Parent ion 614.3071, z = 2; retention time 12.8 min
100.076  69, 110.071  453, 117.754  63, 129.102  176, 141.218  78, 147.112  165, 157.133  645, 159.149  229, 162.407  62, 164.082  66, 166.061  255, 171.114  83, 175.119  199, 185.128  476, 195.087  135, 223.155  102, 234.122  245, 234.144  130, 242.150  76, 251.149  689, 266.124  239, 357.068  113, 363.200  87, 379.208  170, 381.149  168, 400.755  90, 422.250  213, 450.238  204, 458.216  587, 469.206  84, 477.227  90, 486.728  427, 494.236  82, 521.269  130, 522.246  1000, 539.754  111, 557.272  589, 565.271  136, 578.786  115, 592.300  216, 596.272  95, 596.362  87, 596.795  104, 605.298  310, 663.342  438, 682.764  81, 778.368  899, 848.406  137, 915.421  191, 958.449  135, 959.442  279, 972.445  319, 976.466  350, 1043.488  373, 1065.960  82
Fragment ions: y1+ +R = 175.119 | y3+ +TS = 363.200 | y5+ +AS = 521.269 | y6+ +A = 592.300 | y7+ +A = 663.342 | y8+ +D = 778.368 | y9+ +H = 915.421 | y9++ = 458.216 | y10+ +G = 972.445 | y10++ = 486.728 | y11+ +A = 1043.488 | y11++ = 522.246 | y12++ +I = 578.786 | b2+ +AI = 185.128 | b5+ +AGH = 450.238 | b6+ +D = 565.271 | a2+ = 157.133 | a5+ = 422.250 | parent-H2O++ = 605.298 | GH internal = 195.087 | IAG internal = 242.150 | AGH internal = 266.124 | IAGH internal = 379.208 | AGHD internal = 381.149 | immonium H = 110.071
Ranking:
* AIAGHDAAASTSR (prob. 99%)
Modified residues: none | Elemental formula: C49H82N18O19 | Monoisotopic mass: 1226.6004 Da | Explained intensity: 63% | Bond coverage: 10 of 12 | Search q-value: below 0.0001 | Measured neutral mass: 1226.600 Da

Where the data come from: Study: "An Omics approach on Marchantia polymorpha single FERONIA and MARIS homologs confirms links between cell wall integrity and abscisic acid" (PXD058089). Organism: Marchantia polymorpha. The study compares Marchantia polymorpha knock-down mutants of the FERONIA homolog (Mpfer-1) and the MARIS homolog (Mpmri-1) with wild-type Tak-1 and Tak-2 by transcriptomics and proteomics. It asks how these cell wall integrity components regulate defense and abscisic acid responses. Conditions of this sample: run type: fraction series; material: thallus with rhizoids; pooled conditions: Tak-1, Tak-2, Mpfer-1, Mpmri-1; extract: strong cation exchange fractionation; fraction: SCX fraction 8. The digest was prepared with trypsin. Instrument and fragmentation method: Q Exactive Plus, HCD.